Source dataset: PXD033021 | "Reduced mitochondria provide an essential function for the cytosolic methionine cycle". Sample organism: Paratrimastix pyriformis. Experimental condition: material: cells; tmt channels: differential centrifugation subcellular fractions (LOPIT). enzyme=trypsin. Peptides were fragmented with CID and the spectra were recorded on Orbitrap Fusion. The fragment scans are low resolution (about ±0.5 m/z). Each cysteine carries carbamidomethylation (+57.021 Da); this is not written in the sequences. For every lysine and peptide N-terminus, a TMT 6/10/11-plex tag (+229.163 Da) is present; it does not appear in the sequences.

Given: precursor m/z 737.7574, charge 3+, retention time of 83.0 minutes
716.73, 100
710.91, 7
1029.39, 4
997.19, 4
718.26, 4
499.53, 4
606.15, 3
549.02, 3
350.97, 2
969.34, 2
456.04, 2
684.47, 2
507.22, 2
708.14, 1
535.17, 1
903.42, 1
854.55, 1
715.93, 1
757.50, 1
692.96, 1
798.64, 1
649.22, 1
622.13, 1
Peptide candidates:
1) IKPISVNSSQM(ox)IYTR, 0.85
2) something else, 0.15
PTMs: oxidation on M11
Theoretical neutral mass: 2210.2499 Da
Precursor mass error: +0.2 ppm
Intensity explained: 9%
Cleavages seen: 5 of 14
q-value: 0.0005
From protein: 40S ribosomal protein S25 (PAPYR_1812, A0ABQ8UUD8)
Protein positions: 84-98
Specificity: one end was not made by the enzyme
Residues the ladder does not order: I1-K2, P3-I4, S8-R15
Peak annotations:
716.73, 100 ?
710.91, 7 ?
1029.39, 4 ?
997.19, 4 ?
718.26, 4 ?
499.53, 4 b5 2+
606.15, 3 b7 2+
549.02, 3 b6 2+
350.97, 2 b2 2+
969.34, 2 ?
456.04, 2 b4 2+
684.47, 2 ?
507.22, 2 ?
708.14, 1 ?
535.17, 1 ?
903.42, 1 ?
854.55, 1 ?
715.93, 1 ?
757.50, 1 ?
692.96, 1 ?
798.64, 1 ?
649.22, 1 ?
622.13, 1 ?